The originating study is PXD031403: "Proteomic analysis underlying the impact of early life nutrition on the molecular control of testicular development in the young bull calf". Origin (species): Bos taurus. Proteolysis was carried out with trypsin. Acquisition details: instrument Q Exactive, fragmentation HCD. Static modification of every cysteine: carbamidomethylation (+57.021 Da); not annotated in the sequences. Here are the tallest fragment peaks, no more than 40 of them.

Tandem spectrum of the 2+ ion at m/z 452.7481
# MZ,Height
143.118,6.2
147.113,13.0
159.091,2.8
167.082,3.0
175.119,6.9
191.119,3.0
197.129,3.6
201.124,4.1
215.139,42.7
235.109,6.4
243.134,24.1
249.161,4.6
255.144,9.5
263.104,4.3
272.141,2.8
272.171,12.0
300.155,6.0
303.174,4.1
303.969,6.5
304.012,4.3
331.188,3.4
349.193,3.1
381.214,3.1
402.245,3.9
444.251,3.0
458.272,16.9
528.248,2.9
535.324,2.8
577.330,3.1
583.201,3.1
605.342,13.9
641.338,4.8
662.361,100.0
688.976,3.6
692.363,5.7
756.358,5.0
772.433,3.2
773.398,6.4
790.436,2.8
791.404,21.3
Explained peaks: 175.12 [y1]; 272.17 [y2]; 458.27 [y4]; 605.34 [y5]; 303.17 [y5²⁺]; 662.36 [y6]; 791.40 [y7]; 243.13 [b2]; 300.16 [b3]; 255.14 [y2-NH3]; 773.40 [y7-H2O]; 215.14 [a2]; 197.13 [VP internal]; 235.11 [FS internal]
Sequence: LEGFSVPR (very strong, 99%)
Mods: none; Theoretical neutral mass: 903.4814 Da; Precursor mass error: +0.3 ppm; Protein: Xanthine dehydrogenase/oxidase (XDH, P80457); Location: 959-966; Taxon: Bos taurus